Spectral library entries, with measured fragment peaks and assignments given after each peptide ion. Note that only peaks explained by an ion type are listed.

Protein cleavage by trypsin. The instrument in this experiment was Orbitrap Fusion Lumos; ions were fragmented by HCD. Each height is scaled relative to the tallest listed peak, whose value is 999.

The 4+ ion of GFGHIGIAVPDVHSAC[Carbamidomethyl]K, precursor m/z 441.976
143.117;206 [int IG-CO]
147.112;58 [y1]
167.092;70 [int GH-CO]
171.112;63 [int IG]
177.101;405 [a2]
185.091;67 [int PD-CO]
195.087;239 [int GH]
197.128;31 [int VP]
213.086;300 [int PD]
237.133;64 [int VH]
242.149;95 [int GIA]
301.638;108 [y5 2+]
305.144;62 [y8 3+]
307.142;110 [y2]
308.171;109 [int GHI]
312.154;73 [int VPD]
341.217;36 [int GIAV]
351.172;180 [y6 2+]
365.192;49 [int GHIG]
371.181;41 [a4]
378.179;74 [y3]
399.176;72 [b4]
408.685;63 [y7 2+]
448.206;110 [y8-H2O 2+]
457.212;999 [y8 2+]
465.211;310 [y4]
484.265;56 [a5]
506.746;77 [y9 2+]
512.260;84 [b5]
536.246;31 [int PDVHS]
541.286;41 [a6]
569.282;211 [b6]
584.259;36 [y5-H2O]
602.270;237 [y5]
607.281;54 [int PDVHSA]
654.369;73 [a7]
682.365;129 [b7]
701.338;206 [y6]
725.409;79 [a8]
735.390;35 [b8-H2O]
753.402;361 [b8]
816.364;201 [y7]
913.416;430 [y8]
Posterior probability: 99%

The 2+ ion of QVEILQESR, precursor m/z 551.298
175.118;268 [y1]
200.138;410 [a2]
210.123;125 [b2-H2O]
211.106;99 [b2-NH3]
228.134;122 [b2]
262.150;134 [y2]
339.166;126 [b3-H2O]
340.149;214 [b3-NH3]
357.176;135 [b3]
391.191;202 [y3]
453.231;120 [b4-NH3]
502.226;88 [y4-NH3]
519.250;519 [y4]
542.291;999 [prec-H2O 2+]
632.333;675 [y5]
745.418;310 [y6]
874.458;924 [y7]
Posterior probability: 99%